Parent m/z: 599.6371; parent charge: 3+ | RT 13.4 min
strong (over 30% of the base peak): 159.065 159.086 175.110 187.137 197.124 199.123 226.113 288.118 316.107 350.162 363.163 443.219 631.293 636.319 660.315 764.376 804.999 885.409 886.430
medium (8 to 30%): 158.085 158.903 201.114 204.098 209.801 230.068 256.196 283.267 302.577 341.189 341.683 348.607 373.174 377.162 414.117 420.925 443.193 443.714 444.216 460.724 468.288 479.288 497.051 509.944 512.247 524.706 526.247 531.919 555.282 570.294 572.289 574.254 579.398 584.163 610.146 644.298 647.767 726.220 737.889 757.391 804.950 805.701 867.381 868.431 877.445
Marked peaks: 636.319 y5 | 764.376 y6 +Q | 877.445 y7 +L | 644.298 b6 | 757.391 b7 +L | 460.724 b8²⁺ +Y | 512.247 y8-NH3²⁺ | 572.289 b10-H2O²⁺
Match: DNAKNTLYLQM[Oxidation]NSLR (strong)
PTMs: oxidation on M11
Chemical formula: C75H125N23O26S
Precursor mass error: +0.4 ppm
Explained intensity: 11%
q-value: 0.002
Measured neutral mass: 1795.889 Da

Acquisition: Experimental condition: organism: Canis lupus familiaris; material: serum. Peptides were generated by digestion with trypsin.